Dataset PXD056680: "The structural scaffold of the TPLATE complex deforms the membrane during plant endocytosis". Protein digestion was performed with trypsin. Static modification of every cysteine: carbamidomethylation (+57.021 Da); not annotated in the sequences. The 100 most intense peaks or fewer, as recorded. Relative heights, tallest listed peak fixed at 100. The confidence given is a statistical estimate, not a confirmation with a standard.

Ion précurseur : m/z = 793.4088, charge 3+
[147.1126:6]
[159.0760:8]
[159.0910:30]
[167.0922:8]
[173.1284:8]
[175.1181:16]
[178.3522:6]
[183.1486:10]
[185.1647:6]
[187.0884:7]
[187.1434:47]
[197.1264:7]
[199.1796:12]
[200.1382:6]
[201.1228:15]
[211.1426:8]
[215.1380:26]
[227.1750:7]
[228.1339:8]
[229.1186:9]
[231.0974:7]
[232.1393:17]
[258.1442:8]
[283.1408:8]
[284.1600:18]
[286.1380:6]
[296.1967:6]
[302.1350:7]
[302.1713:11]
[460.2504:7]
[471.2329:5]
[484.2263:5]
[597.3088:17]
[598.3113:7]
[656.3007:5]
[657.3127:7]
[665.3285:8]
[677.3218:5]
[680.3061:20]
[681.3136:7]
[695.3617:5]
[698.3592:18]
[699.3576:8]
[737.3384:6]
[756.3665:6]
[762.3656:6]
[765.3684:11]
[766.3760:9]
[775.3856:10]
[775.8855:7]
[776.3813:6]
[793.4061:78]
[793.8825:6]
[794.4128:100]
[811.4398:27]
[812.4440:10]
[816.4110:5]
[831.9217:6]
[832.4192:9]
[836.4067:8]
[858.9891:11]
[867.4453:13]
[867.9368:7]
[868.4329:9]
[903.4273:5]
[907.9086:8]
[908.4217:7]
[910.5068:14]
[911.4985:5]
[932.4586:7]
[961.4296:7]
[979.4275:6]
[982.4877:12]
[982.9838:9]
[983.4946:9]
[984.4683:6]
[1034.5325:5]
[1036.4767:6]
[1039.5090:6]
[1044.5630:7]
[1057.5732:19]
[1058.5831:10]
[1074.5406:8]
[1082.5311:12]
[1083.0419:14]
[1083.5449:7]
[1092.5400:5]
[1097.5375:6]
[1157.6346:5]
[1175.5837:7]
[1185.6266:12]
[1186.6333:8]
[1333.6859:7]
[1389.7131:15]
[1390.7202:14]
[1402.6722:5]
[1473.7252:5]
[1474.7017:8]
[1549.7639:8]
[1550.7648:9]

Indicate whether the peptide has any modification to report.
No, there is none to report.

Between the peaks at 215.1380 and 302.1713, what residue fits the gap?
Difference 87.0333, in line with serine (S) (residue mass 87.0320).

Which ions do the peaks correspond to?
793.4061 (prec^3), 187.1434 (a2), 811.4398 (y7), 215.1380 (b2), 1057.5732 (y9), 284.1600 (b3-H2O), 698.3592 (y6), 597.3088 (y5), 232.1393 (y2), 175.1181 (y1), 1389.7131 (y12), 1083.0419 (y19^2 13C), 910.5068 (y8), 1390.7202 (y12 13C), 867.4453 (y15^2), 1082.5311 (y19^2), 982.4877 (y17^2), 1185.6266 (y10), 302.1713 (b3), 812.4440 (y7 13C), 775.3856 (y13^2), 1058.5831 (y9 13C), 832.4192 (y14^2 13C), 982.9838 (y17^2 13C), 1550.7648 (b14-NH3), 1549.7639 (y13), 1186.6333 (y10 13C), 699.3576 (y6 13C), 775.8855 (y13^2 13C), 598.3113 (y5 13C), 460.2504 (y4), 1083.5449 (y19^2 13C2), 197.1264 (b2-H2O), 1175.5837 (b11-H2O), 302.1350 (internal TEA), 831.9217 (y14^2), 286.1380 (internal LDG), 776.3813 (y13^2 13C2), 695.3617 (y12^2)

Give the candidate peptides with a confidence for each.
TLSLTEALCGFQFVLTHLDGR (99%)

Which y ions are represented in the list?
y1, y2, y4, y5, y6, y7, y8, y9, y10, y12, y13, y14, y15, y17 and y19.

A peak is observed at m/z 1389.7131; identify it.
Peak at m/z 1389.7131, assigned y12: the last 12 residues (GFQFVLTHLDGR), charge 1+.

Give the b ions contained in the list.
b2 and b3.